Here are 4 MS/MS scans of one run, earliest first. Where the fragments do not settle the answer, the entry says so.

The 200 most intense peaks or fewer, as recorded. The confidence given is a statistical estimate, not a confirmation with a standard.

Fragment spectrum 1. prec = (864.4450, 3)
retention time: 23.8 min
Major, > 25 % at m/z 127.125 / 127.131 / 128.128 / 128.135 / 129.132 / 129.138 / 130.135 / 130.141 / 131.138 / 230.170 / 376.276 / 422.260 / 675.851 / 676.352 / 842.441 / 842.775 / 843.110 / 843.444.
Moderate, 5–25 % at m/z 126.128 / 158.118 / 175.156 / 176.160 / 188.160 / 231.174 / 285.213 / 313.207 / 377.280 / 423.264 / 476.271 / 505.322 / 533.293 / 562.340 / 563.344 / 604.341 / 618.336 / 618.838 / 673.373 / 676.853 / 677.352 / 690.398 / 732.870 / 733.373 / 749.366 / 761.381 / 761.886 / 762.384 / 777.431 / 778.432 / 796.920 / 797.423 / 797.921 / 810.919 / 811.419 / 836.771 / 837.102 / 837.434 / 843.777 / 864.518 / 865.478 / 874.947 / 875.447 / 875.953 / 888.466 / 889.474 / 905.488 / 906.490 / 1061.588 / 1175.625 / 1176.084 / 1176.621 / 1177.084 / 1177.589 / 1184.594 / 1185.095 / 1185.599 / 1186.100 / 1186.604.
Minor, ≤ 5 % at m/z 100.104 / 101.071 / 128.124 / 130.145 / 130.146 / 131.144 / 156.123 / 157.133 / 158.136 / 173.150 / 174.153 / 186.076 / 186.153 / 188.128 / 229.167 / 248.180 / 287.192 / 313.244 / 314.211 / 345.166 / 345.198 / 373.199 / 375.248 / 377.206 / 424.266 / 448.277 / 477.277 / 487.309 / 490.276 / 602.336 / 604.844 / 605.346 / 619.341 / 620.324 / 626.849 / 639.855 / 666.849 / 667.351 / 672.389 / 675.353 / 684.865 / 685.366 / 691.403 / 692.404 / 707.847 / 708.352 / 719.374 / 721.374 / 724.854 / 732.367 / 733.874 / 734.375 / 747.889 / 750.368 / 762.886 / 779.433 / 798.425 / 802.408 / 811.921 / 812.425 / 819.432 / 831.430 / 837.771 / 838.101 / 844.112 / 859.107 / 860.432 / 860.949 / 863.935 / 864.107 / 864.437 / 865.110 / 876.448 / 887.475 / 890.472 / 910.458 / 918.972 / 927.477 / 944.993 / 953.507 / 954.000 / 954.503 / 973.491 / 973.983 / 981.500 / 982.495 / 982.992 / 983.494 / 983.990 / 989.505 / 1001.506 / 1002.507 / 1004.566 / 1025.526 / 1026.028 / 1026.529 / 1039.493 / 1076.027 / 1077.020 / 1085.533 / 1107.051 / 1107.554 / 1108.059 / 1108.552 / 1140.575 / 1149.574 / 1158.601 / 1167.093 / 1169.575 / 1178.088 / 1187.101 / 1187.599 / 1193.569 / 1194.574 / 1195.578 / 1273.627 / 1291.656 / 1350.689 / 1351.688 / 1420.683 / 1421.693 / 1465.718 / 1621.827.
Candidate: (+229.16)-M(+15.99)YGSEK(+229.16)EDNGVQSQGEK(+229.16) isolated at M+2 (confidence 0.98)
Source protein: Sodium channel protein type 4 subunit alpha (Scn4a, Q9ER60)
Fragment ions:
101.071: Q immonium
126.128: reporter
127.125: reporter
127.131: reporter
128.124: reporter
128.128: reporter
128.135: reporter
129.132: reporter
129.138: reporter
130.135: reporter
130.141: reporter
130.145: reporter
130.146: reporter
131.138: reporter
131.144: reporter
230.170: cleaved tag
231.174: cleaved tag iso1
376.276: y1
377.206: b1
377.280: y1 iso1
476.271: b2-CH4SO
477.277: b2-CH4SO iso1
487.309: y2-H2O
505.322: y2
533.293: b3-CH4SO
562.340: y3
563.344: y3 iso1
602.336: internal K(+229.16)ED
620.324: b4-CH4SO
672.389: y4-H2O
673.373: y4-NH3
690.398: y4
691.403: y4 iso1
692.404: y4 iso2
707.847: b8²⁺
708.352: b8²⁺ iso1
749.366: b5-CH4SO
750.368: b5-CH4SO iso1
777.431: y5
778.432: y5 iso1
779.433: y5 iso2
842.441: precursor-CH4SO³⁺
842.775: precursor-CH4SO³⁺ iso1
843.110: precursor-CH4SO³⁺ iso2
843.444: precursor-CH4SO³⁺ iso3
887.475: y6-H2O
888.466: y6-NH3
889.474: y6-NH3 iso1
890.472: y6-NH3 iso2
905.488: y6
906.490: y6 iso1
944.993: y13-NH3²⁺
953.507: y13²⁺
954.000: y13²⁺ iso1
954.503: y13²⁺ iso2
1004.566: y7
1025.526: y15²⁺
1026.028: y15²⁺ iso1
1026.529: y15²⁺ iso2
1061.588: y8
1107.051: y16²⁺
1107.554: y16²⁺ iso1
1108.059: y16²⁺ iso2
1108.552: y16²⁺ iso3
1158.601: y9-NH3
1175.625: y9
1176.621: y9 iso1
1273.627: y10-NH3
1350.689: b8-CH4SO
1351.688: b8-CH4SO iso1

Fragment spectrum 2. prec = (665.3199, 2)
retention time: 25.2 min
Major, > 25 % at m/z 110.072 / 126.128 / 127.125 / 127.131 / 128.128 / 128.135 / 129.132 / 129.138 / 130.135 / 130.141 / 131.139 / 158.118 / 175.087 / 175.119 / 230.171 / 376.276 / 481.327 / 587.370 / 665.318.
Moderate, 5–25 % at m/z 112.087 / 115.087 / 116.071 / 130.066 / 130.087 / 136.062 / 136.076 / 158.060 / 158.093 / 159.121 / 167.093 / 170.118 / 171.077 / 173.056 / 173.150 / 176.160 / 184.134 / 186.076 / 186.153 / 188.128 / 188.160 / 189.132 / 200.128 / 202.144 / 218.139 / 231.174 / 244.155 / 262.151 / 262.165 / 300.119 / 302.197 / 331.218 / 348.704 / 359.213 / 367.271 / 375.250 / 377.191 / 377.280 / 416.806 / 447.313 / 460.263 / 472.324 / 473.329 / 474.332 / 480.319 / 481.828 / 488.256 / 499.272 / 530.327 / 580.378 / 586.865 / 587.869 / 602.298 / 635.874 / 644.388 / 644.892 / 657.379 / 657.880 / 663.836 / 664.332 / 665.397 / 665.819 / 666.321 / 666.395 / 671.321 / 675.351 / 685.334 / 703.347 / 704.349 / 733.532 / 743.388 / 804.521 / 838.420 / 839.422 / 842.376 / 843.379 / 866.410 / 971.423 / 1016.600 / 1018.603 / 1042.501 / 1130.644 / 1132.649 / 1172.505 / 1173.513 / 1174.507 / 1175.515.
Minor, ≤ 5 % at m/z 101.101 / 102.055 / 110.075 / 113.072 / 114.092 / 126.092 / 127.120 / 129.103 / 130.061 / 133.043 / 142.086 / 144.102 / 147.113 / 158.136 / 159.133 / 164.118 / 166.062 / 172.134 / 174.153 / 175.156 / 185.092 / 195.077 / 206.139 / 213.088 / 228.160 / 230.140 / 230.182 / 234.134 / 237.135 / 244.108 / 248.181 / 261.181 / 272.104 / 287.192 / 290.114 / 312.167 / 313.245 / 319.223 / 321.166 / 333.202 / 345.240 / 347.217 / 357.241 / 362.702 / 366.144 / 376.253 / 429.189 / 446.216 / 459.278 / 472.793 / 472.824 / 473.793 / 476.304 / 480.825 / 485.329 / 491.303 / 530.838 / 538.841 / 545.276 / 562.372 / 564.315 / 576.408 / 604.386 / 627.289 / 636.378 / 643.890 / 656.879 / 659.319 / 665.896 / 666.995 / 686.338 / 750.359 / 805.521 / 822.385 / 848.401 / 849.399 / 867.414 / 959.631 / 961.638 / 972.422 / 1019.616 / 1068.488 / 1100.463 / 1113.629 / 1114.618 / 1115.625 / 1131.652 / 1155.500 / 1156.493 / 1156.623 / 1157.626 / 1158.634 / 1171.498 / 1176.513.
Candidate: (+229.16)-EEGGTYW(+15.99)SR (confidence 0.90)
Source protein: Titin (Ttn, A2ASS6)
Fragment ions:
102.055: E immonium
112.087: R-NH3 immonium
126.128: reporter
127.120: reporter
127.125: reporter
127.131: reporter
128.128: reporter
128.135: reporter
129.132: reporter
129.138: reporter
130.135: reporter
130.141: reporter
131.139: reporter
136.076: Y immonium
158.093: y1-NH3
175.119: y1
230.171: cleaved tag
231.174: cleaved tag iso1
262.151: y2
331.218: a1
359.213: b1
446.216: y3-H2O
460.263: a2
488.256: b2
545.276: b3
602.298: b4
627.289: y4
665.318: precursor²⁺
665.819: precursor²⁺ iso1
666.321: precursor²⁺ iso2
675.351: a5
685.334: b5-H2O
686.338: b5-H2O iso1
703.347: b5
704.349: b5 iso1
838.420: a6
839.422: a6 iso1
842.376: y7
843.379: y7 iso1
848.401: b6-H2O
866.410: b6
867.414: b6 iso1
971.423: y8
972.422: y8 iso1
1068.488: b7

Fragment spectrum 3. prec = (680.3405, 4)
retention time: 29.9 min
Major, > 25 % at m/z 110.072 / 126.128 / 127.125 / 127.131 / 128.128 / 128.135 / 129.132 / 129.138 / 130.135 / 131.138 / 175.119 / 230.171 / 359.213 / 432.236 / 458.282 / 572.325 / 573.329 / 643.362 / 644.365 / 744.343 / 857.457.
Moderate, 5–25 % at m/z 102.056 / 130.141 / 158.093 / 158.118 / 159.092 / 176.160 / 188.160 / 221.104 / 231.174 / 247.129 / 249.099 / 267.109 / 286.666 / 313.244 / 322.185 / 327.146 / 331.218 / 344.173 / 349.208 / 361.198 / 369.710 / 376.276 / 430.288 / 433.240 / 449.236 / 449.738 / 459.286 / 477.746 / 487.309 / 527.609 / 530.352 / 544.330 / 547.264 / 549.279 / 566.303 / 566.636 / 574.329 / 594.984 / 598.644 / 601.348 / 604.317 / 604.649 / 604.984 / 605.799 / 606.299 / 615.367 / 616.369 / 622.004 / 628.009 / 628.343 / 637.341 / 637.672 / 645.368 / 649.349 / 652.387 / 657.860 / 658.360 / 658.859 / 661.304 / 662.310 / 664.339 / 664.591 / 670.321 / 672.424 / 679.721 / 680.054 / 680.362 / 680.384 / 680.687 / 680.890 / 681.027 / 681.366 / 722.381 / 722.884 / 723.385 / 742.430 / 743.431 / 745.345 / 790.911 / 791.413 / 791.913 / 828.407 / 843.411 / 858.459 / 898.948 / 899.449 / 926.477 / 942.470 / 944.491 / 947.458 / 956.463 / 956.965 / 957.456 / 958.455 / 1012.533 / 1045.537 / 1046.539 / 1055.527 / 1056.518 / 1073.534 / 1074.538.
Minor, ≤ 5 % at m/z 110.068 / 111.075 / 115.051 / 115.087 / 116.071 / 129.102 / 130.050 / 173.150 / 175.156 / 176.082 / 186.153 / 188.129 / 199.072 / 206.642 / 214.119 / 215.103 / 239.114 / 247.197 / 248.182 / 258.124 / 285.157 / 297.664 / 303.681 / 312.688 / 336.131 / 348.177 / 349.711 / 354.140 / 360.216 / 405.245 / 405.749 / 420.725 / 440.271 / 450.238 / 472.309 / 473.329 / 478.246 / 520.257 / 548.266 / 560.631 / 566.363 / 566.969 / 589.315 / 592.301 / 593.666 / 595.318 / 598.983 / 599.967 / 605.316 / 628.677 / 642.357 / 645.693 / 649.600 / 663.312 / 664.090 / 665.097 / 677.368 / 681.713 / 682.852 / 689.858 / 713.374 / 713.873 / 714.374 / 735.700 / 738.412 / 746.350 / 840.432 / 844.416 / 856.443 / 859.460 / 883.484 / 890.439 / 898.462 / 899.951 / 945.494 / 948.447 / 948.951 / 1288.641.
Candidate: (+229.16)-EVNAVDSEHEK(+229.16)NVM(+15.99)NDAWR isolated at M+1 (confidence 0.98)
Source protein: Insulin-degrading enzyme (Ide, Q9JHR7)
Fragment ions:
102.056: E immonium
110.072: H immonium
111.075: H immonium iso1
126.128: reporter
127.125: reporter
127.131: reporter
128.128: reporter
128.135: reporter
129.132: reporter
129.138: reporter
130.135: reporter
130.141: reporter
131.138: reporter
158.093: y1-NH3
159.092: W immonium
175.119: y1
214.119: internal VN
215.103: internal VD
230.171: cleaved tag
231.174: cleaved tag iso1
239.114: internal EH-CO
249.099: internal EH-H2O
258.124: internal AW
267.109: internal EH
285.157: internal VNA
331.218: a1
336.131: internal SEH-H2O
344.173: y2-NH3
354.140: internal SEH
359.213: b1
360.216: b1 iso1
361.198: y2
430.288: a2
432.236: y3
433.240: y3 iso1
440.271: b2-H2O
458.282: b2
459.286: b2 iso1
472.309: internal K(+229.16)N
487.309: internal EK(+229.16)
544.330: a3
547.264: y4
548.266: y4 iso1
566.303: b11³⁺
566.636: b11³⁺ iso1
566.969: b11³⁺ iso2
572.325: b3
573.329: b3 iso1
574.329: b3 iso2
601.348: internal EK(+229.16)N
604.317: b12³⁺
604.649: b12³⁺ iso1
604.984: b12³⁺ iso2
605.316: b12³⁺ iso3
605.799: b9²⁺
606.299: b9²⁺ iso1
615.367: a4
616.369: a4 iso1
637.341: b13³⁺
637.672: b13³⁺ iso1
643.362: b4
644.365: b4 iso1
645.368: b4 iso2
657.860: y9-CH4SO²⁺
658.360: y9-CH4SO²⁺ iso1
658.859: y9-CH4SO²⁺ iso2
661.304: y5
662.310: y5 iso1
663.312: y5 iso2
664.090: precursor-CH4SO⁴⁺
664.339: precursor-CH4SO⁴⁺ iso1
664.591: precursor-CH4SO⁴⁺ iso2
670.321: b10²⁺
689.858: y9²⁺
738.412: internal HEK(+229.16)N
742.430: b5
743.431: b5 iso1
744.343: y6-CH4SO
745.345: y6-CH4SO iso1
746.350: y6-CH4SO iso2
840.432: b6-NH3
843.411: y7-CH4SO
844.416: y7-CH4SO iso1
857.457: b6
858.459: b6 iso1
859.460: b6 iso2
926.477: b7-H2O
944.491: b7
945.494: b7 iso1
957.456: y8-CH4SO
958.455: y8-CH4SO iso1
1045.537: a8
1046.539: a8 iso1
1055.527: b8-H2O
1073.534: b8
1074.538: b8 iso1

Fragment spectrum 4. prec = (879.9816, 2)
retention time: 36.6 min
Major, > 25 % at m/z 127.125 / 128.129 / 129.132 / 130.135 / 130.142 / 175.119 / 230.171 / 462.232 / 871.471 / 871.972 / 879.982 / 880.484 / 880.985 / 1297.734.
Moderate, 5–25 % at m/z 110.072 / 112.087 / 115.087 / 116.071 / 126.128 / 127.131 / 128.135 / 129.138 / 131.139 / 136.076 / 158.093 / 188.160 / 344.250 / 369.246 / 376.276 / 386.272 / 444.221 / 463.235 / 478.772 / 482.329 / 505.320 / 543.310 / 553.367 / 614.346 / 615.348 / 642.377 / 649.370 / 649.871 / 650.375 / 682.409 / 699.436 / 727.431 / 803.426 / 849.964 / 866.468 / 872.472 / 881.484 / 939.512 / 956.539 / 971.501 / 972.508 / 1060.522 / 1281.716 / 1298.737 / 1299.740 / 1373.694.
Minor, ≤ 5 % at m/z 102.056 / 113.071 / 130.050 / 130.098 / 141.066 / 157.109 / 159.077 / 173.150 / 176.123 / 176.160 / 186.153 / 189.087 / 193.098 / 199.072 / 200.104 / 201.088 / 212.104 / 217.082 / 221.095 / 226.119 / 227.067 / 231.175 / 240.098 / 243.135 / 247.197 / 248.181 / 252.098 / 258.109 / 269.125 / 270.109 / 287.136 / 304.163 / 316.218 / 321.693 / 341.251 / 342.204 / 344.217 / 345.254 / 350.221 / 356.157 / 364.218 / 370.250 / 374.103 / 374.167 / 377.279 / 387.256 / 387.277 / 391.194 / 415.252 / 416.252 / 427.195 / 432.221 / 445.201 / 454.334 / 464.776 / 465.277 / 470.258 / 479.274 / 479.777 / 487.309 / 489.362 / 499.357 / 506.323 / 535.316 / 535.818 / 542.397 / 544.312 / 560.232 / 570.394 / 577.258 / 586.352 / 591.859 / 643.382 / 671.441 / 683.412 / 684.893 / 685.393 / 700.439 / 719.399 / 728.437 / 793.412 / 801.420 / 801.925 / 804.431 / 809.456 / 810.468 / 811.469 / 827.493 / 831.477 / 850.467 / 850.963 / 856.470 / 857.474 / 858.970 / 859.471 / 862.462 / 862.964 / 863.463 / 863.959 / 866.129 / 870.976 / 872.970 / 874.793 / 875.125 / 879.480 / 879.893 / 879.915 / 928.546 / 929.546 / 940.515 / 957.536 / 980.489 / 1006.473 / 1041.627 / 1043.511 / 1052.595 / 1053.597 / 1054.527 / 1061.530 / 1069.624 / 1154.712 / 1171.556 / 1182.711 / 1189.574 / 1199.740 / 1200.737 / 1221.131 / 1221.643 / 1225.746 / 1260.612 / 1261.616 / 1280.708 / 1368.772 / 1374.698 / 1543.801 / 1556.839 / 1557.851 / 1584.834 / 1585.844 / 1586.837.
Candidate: unassigned

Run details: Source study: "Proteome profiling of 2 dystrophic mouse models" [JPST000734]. organism=Mus musculus. Proteome profiling of tibialis anterior muscle from wild-type C57BL/6 mice and two dystrophin-deficient Duchenne muscular dystrophy models (mdx and mdx52) at three ages, with three mice per group. Each age was analysed as one TMT10 set containing all three genotypes, then fractionated by peptide isoelectric focusing. Experimental condition: strain: C57BL/6 background; material: tibialis anterior muscle; health: mixed: healthy and Duchenne muscular dystrophy models; time: 16 weeks of age; multiplexed genotypes: wild type, mdx, mdx52 (3 mice each); fraction: IEF fraction 45. The protein sample was treated with trypsin for digestion. Instrument = Q Exactive; fragmentation = HCD.